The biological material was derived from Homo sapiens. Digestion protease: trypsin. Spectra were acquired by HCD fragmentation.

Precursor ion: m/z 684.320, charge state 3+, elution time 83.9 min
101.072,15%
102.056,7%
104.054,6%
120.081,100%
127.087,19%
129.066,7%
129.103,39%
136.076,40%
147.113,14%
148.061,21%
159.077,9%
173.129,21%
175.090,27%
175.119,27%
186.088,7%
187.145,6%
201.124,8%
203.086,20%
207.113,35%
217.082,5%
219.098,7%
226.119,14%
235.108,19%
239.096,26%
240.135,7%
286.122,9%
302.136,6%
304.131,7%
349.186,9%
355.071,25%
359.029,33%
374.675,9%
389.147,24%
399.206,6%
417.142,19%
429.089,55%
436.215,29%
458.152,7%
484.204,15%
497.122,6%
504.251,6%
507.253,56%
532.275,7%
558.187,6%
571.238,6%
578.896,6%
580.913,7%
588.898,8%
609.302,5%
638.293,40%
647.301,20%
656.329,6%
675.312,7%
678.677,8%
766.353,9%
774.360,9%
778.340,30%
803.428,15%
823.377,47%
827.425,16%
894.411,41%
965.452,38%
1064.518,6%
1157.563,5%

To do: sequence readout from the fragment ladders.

For the precursor at m/z 684.320 in charge state 3+, the neutral mass is 2049.938 Da.

The y series goes from the C-terminus, and its starting value is water plus a proton (19.018):
y1 175.119: +156.101 = R
y3 349.186: +174.067 = a mass that would fit S + S
y4 436.215: +87.029 = S
y5 507.253: +71.038 = A
y6 638.293: +131.040 = M
y7 766.353: +128.060 = Q
y8 823.377: +57.024 = G
y9 894.411: +71.034 = A
y10 965.452: +71.041 = A
y11 1064.518: +99.066 = V
Intact peptide (MH+) less the final y ion: 986.43 = residues not identified by this step

b-ion series, N-terminus onward, starting at 1.007 (a proton):
b2 203.086: +202.079 = possibly A + M, or D + S, or T + T
b3 304.131: +101.045 = T
b5 504.251: +200.120 = possibly L/I + S, or T + V
b 1157.563: +653.312 = residues not identified by this step

Across the two ladders, b 504.251 to the complement of y 1064.518: 483.18 = residues not identified by this step

Reading, N- to C-terminus: [202.079]T[200.120][483.18]VAAGQMAS[174.067]R (unresolved stretches are given as masses).

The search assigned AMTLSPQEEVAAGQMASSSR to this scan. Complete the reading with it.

- AM: calculated 202.078, observed 202.079
- LS: calculated 200.116, observed 200.120
- PQEE: calculated 483.197, observed 483.18
- SS: calculated 174.064, observed 174.067
The whole peptide comes to 2049.946 Da, against 2049.938 measured.

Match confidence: near certain, 99%
Peaks accounted for: y5 = 507.253, y8 = 823.377, y9 = 894.411, y6 = 638.293, y10 = 965.452, y4 = 436.215, y1 = 175.119, a2 = 175.090, b2 = 203.086, PQEE internal = 484.204, imm. Q = 101.072, y15++ = 774.360, y3 = 349.186, y7 = 766.353, b3-H2O = 286.122, y7-H2O++ = 374.675, imm. E = 102.056, b3 = 304.131, b5 = 504.251, y11 = 1064.518, imm. M = 104.054, b4-H2O = 399.206, b11 = 1157.563